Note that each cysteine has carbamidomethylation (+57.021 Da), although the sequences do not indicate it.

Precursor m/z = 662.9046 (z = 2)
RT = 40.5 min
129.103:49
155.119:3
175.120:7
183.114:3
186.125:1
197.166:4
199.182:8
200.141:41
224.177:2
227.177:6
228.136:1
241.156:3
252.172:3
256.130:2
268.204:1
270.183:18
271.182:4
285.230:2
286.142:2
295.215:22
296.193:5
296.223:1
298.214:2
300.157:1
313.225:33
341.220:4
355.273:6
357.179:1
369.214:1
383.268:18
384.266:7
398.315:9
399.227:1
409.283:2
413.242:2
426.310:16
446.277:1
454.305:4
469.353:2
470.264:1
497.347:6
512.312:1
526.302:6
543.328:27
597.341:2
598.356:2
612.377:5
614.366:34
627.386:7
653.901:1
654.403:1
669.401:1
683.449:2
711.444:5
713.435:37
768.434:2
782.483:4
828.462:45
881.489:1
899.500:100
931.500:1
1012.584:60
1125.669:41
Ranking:
1. AKLIADVAPSAIR: 0.99
Modified residues: none; Formula: C59H105N17O17; Calculated monoisotopic mass: 1323.7874 Da; Precursor error: +5.4 ppm; Intensity explained: 80%; Bonds covered: 10 of 12; From protein: Flap endonuclease 1 (FEN1, P39748); Protein positions: 7-19; Species: Homo sapiens; Observed mass: 1323.795 Da; Stretches of unproven order: S10-I12
Ions assigned:
y1	175.120
y4	446.277
y5	543.328
y6	614.366
y7	713.435
y8	828.462
y9	899.500
y10	1012.584
y11	1125.669
y12++	627.386
b2	200.141
b3	313.225
b4	426.310
b5	497.347
b6	612.377
b7	711.444
b8	782.483
y5-NH3	526.302
y6-NH3	597.341
y9-H2O	881.489
b2-NH3	183.114
b3-H2O	295.215
b4-NH3	409.283
a3	285.230
a4	398.315
a5	469.353
a7	683.449
precursor-H2O++	653.901
internal-LI-CO	199.182
internal-LI	227.177
internal-APS	256.130
internal-ADV	286.142
internal-LIA	298.214
internal-IAD	300.157
internal-KLI	355.273
internal-ADVA	357.179
internal-PSAI	369.214
internal-IADV	399.227
internal-LIAD	413.242
precursor-H2O++ iso1	654.403

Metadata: The specimen is from Homo sapiens. Fragmentation by HCD.